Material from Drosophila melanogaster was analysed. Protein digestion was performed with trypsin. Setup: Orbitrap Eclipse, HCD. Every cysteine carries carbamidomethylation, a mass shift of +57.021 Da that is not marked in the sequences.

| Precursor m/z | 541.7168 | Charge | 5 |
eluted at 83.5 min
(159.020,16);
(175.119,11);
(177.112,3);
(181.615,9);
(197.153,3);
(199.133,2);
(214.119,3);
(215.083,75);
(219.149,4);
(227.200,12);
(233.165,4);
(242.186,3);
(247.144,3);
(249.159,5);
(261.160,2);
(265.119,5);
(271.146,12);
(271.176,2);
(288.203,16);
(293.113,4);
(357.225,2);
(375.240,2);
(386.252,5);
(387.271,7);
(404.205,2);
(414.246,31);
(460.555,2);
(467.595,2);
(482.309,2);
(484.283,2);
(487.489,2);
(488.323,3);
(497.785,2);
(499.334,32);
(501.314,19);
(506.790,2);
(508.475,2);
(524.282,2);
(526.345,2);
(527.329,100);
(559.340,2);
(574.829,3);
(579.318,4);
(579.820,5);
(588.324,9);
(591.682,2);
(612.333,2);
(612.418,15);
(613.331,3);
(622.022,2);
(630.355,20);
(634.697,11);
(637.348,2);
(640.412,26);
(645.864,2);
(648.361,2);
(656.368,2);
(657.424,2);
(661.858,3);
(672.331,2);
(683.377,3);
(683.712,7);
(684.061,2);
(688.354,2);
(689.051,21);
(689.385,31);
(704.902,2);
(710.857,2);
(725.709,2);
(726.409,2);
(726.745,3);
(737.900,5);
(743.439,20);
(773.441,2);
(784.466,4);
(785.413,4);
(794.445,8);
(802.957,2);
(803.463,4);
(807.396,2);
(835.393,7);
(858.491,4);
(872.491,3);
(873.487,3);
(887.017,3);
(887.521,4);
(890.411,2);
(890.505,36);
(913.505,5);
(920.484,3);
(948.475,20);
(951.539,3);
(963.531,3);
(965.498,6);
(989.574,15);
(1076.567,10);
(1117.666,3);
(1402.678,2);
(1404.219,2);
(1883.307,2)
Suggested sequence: RISGLIYEETRGVLKVFLENVIR (99%)
PTMs: none | Chemical formula: C123H206N34O34 | Theoretical neutral mass: 2703.5436 Da | Precursor mass error: +1.5 ppm | Bond coverage: 16 of 22 | Protein's organism: Drosophila melanogaster | Residues whose order the peaks leave open: R1-S3, E9-V13
What each peak is: 175.119 [y(1)]; 214.119 [internal-NV]; 219.149 [internal-VF-CO]; 233.165 [internal-FL-CO]; 242.186 [internal-LK]; 247.144 [internal-VF]; 261.160 [internal-FL]; 265.119 [internal-YE-CO]; 271.176 [y(2)-NH3]; 288.203 [y(2)]; 293.113 [internal-YE]; 357.225 [b(3)]; 375.240 [internal-KVF]; 386.252 [a(4)]; 387.271 [y(3)]; 414.246 [b(4)]; 484.283 [y(4)-NH3]; 488.323 [internal-LKVF]; 499.334 [a(5)]; 501.314 [y(4)]; 527.329 [b(5)]; 559.340 [y(9)^2]; 591.682 [y(15)^3]; 612.418 [a(6)]; 613.331 [y(5)-NH3]; 630.355 [y(5)]; 634.697 [y(16)^3]; 640.412 [b(6)]; 689.051 [y(17)^3]; 689.385 [y(17)^3 isotope]; 726.409 [y(6)-NH3]; 726.745 [y(18)^3]; 737.900 [b(13)^2]; 743.439 [y(6)]; 773.441 [b(20)^3]; 794.445 [b(14)^2]; 858.491 [b(15)^2]; 872.491 [y(7)-H2O]; 873.487 [y(7)-NH3]; 887.017 [y(15)^2]; 887.521 [y(15)^2 isotope]; 890.505 [y(7)]; 951.539 [y(16)^2]; 989.574 [y(8)]; 1117.666 [y(9)]